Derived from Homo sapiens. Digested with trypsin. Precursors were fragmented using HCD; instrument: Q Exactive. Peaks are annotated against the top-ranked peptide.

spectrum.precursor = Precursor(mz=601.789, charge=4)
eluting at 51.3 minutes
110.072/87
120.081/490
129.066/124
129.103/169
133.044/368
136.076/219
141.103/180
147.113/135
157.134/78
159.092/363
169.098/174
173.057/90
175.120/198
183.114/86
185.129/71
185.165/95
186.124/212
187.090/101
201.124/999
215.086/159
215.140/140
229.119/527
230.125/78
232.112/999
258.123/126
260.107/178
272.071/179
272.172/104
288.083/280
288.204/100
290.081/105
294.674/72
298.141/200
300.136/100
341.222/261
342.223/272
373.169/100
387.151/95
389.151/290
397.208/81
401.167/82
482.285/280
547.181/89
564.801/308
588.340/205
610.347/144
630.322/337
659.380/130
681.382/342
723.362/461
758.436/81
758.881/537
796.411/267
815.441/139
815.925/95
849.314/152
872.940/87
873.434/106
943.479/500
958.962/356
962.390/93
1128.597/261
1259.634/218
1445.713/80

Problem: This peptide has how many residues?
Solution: 20 residues.

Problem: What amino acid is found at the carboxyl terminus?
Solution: R = arginine.

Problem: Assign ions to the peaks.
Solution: 175.120 [y1 +R] | 288.204 [y2 +L] | 482.285 [y4 +GH] | 610.347 [y5 +Q] | 681.382 [y6 +A] | 796.411 [y7 +D] | 943.479 [y8 +F] | 1128.597 [y9 +K(cam)] | 564.801 [y9(2+)] | 1259.634 [y10 +M] | 630.322 [y10(2+)] | 1445.713 [y11 +W] | 723.362 [y11(2+)] | 758.881 [y12(2+) +A] | 872.940 [y14(2+) +DI] | 958.962 [y16(2+) +GD] | 229.119 [b2 +VE] | 389.151 [b3 +C(cam)] | 201.124 [a2] | 157.134 [int. IA-CO] | 173.057 [int. GD] | 185.129 [int. IA] | 232.112 [int. C(cam)V-CO] | 258.123 [int. AW] | 260.107 [int. C(cam)V] | 272.071 [int. EC(cam)-H2O] | 288.083 [int. GDD] | 290.081 [int. EC(cam)] | 387.151 [int. VGDD] | 401.167 [int. GDDI] | 110.072 [Imm-H] | 120.081 [Imm-F] | 133.044 [Imm-C(cam)] | 159.092 [Imm-W]

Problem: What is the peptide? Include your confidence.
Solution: {"VEC(cam)VGDDIAWMK(cam)FDAQGHLR": "very likely"}

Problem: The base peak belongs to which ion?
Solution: m/z 201.124 represents a2, namely the first 2 residues (VE), charge 1+, minus CO.